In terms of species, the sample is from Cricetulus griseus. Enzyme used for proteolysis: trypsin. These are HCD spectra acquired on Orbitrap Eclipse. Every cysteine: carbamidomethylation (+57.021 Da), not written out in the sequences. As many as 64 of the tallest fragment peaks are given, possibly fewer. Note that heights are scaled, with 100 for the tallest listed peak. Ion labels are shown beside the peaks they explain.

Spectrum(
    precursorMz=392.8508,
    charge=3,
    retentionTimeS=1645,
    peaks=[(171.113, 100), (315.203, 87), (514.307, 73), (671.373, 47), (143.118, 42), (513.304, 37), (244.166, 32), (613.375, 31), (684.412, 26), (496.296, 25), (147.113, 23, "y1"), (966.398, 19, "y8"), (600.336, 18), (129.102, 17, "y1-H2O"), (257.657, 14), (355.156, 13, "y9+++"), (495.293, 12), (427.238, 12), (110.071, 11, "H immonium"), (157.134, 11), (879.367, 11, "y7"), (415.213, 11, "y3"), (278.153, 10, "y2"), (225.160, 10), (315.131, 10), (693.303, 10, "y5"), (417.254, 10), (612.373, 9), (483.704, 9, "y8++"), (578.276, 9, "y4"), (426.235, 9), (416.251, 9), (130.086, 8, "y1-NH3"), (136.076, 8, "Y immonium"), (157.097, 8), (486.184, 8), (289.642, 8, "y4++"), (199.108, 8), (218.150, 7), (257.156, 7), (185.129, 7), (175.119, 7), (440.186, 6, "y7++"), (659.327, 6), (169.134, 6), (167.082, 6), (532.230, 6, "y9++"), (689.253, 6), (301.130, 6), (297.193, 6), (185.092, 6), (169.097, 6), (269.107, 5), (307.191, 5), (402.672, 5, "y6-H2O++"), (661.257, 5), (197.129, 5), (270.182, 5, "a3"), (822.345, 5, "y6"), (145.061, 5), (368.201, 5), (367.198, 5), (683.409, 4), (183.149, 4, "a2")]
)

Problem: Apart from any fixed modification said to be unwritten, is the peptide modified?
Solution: None.

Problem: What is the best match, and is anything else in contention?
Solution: LPSGEDYHMK 0.99
Another precursor seems to contribute: VAVPTPAK (2+), giving 171.113 b2, 218.150 y2, 315.203 y3, 416.251 y4, 513.304 y5, 612.373 y6, 683.409 y7